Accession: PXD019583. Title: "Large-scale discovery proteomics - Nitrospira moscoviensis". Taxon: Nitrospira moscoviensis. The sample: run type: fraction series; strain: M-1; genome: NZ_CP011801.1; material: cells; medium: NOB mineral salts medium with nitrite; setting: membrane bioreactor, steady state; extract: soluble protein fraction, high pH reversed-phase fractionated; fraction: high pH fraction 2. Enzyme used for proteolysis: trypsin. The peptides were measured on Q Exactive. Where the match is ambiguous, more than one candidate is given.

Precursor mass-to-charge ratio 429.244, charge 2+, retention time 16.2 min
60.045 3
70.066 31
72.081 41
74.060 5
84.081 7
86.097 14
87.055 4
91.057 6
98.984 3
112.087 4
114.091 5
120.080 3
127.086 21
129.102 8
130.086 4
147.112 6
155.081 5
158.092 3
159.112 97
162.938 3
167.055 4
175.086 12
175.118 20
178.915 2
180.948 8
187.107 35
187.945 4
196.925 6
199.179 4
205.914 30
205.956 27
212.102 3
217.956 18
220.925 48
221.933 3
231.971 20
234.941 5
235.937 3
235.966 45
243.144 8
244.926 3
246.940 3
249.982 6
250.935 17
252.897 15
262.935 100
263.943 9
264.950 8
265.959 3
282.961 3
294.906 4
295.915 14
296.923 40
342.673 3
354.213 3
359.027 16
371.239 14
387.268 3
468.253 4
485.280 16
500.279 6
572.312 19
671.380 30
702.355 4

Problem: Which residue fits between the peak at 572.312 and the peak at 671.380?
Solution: Observed 99.068, residue mass 99.068, matched to valine (V).

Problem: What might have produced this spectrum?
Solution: SVVSPNVR
Probability correct: 95%

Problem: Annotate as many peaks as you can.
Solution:
m/z 175.118: y1
m/z 485.280: y4
m/z 243.144: y4++
m/z 572.312: y5
m/z 671.380: y6
m/z 187.107: b2
m/z 158.092: y1-NH3
m/z 468.253: y4-NH3
m/z 60.045: a1
m/z 159.112: a2
m/z 70.066: immonium P
m/z 72.081: immonium V
m/z 87.055: immonium N
m/z 112.087: immonium R-NH3